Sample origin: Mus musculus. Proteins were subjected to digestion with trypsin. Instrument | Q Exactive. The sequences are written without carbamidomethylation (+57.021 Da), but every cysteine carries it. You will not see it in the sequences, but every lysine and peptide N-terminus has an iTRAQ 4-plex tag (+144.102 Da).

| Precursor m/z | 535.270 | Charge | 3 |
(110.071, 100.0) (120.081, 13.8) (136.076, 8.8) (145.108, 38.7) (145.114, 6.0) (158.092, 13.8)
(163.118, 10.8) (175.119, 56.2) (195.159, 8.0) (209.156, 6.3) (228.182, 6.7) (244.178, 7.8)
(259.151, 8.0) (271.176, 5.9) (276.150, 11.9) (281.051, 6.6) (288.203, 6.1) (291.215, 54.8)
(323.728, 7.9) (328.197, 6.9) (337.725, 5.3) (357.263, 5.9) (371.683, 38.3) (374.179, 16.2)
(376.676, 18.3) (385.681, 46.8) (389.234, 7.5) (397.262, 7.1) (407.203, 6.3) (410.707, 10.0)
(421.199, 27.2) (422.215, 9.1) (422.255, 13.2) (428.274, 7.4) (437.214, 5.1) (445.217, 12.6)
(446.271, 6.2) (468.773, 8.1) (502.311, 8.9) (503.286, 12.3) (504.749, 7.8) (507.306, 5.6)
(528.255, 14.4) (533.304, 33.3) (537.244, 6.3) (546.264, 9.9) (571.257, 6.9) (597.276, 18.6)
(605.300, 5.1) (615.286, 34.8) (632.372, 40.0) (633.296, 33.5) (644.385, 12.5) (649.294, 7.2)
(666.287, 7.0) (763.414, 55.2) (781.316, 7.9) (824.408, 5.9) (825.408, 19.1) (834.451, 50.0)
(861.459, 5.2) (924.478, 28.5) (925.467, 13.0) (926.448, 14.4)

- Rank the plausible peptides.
  NDATSHAMVSTGLR
Est. probability: 0.99

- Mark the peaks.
  175.119: y1+ +R; 288.203: y2+ +L; 446.271: y4+ +TG; 533.304: y5+ +S; 632.372: y6+ +V; 763.414: y7+ +M; 834.451: y8+ +A; 259.151: b1+ +N; 374.179: b2+ +D; 445.217: b3+ +A; 546.264: b4+ +T; 633.296: b5+ +S; 385.681: b6++ +H; 421.199: b7++ +A; 158.092: y1-NH3+; 271.176: y2-NH3+; 328.197: y3-NH3+; 528.255: b4-H2O+; 615.286: b5-H2O+; 376.676: b6-H2O++; 571.257: b10-NH3++; 605.300: a5+; 110.071: H immonium; 145.108: whole tag